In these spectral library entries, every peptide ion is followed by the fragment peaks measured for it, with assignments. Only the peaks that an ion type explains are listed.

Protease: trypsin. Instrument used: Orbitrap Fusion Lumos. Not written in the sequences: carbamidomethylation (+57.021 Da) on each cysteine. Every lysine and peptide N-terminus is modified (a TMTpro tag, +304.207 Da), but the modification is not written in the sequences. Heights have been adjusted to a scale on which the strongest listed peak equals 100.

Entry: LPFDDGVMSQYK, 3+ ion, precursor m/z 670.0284
- 136.075; 28 immonium Y
- 305.214; 14 whole tag
- 347.139; 5 int(MSQ)
- 360.154; 10 int(PFD)
- 390.303; 8 a1
- 418.298; 91 b1
- 451.318; 100 y1
- 532.206; 7 int(PFDDG)
- 614.382; 50 y2
- 662.421; 16 b3
- 725.415; 11 y3-NH3
- 777.443; 7 b4
- 829.472; 20 y4
- 892.472; 8 b5
- 949.491; 51 b6
- 960.506; 7 y5
- 1020.564; 9 a7
- 1048.563; 13 b7
How sure: very strong, 99%